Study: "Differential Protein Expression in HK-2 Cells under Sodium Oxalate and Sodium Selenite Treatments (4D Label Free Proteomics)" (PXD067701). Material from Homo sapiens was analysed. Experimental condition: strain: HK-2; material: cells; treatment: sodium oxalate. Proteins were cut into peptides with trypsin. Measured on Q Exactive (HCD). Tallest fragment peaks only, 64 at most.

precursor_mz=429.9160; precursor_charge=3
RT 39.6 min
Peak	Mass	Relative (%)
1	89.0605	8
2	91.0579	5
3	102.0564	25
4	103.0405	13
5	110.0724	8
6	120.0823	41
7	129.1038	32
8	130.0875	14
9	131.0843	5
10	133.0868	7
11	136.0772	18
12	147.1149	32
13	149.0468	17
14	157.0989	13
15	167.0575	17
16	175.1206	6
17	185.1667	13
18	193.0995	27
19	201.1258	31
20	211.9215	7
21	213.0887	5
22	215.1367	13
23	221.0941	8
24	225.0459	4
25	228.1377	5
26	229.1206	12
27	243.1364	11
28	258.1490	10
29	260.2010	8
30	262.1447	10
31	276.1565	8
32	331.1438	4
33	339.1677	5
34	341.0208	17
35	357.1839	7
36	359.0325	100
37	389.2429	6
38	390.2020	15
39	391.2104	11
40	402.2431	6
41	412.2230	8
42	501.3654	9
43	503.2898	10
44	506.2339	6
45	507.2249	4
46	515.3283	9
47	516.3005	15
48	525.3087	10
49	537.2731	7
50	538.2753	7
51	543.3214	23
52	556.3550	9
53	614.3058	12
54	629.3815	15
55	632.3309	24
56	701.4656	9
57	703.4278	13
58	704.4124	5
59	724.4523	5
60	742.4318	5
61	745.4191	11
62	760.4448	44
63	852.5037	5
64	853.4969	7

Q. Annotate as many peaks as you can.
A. 147.1149: y1 +K, 276.1565: y2 +E, 389.2429: y3 +L, 503.2898: y4 +N, 632.3309: y5 +E, 745.4191: y6 +L, 543.3214: b5, 129.1038: y1-H2O, 130.0875: y1-NH3, 258.1490: y2-H2O, 412.2230: b4-H2O, 525.3087: b5-H2O, 515.3283: a5, 357.1839: int(LEN), 102.0564: imm. E

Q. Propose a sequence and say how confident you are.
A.
1. KVDSLLENLEK (99%)

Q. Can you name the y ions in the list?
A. y1, y2, y3, y4, y5 and y6.

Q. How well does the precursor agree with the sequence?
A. Calculated m/z: 429.9100; error: +13.9 ppm.